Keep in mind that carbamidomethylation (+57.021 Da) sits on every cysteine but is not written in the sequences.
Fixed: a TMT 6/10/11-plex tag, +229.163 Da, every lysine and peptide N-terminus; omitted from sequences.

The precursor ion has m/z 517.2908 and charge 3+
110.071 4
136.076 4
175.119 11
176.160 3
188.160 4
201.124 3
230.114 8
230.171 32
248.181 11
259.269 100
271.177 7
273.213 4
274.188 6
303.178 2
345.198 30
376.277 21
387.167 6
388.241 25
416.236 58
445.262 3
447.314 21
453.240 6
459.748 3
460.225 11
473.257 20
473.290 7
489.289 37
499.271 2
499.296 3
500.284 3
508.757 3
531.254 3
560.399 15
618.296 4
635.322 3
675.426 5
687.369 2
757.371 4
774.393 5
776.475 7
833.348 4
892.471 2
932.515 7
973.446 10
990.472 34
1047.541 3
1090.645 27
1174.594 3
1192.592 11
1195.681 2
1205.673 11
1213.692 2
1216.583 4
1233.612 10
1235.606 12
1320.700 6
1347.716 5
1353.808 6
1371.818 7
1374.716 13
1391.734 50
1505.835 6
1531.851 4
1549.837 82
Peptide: DN[Deamidated]GTRTDIAK [99%]
Chemical formula: C59[13C]8H114N16[15N]2O23
Error: -0.5 ppm
Intensity explained: 29%
Bond coverage: 8 of 9
Source protein: Probable spore germination lipoprotein YlaJ (ylaJ, O07634)
Protein positions: 52-61
Organism: Bacillus subtilis
What each peak is: 230.17 is tag ion | 345.20 is b1 | 376.28 is y1 | 447.31 is y2 | 460.23 is b2 | 560.40 is y3 | 618.30 is b4 | 675.43 is y4 | 757.37 is b5-NH3 | 774.39 is b5 | 776.48 is y5 | 973.45 is b7-NH3 | 990.47 is b7 | 1090.65 is y8 | 1174.59 is b9 | 1205.67 is y9

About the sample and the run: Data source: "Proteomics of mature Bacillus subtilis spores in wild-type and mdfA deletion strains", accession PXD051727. Source species: Bacillus subtilis PY79. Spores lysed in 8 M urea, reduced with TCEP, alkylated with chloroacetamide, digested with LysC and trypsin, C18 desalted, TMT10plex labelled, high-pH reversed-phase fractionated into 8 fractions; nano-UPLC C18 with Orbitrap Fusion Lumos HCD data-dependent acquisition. Digestion of the proteins employed trypsin.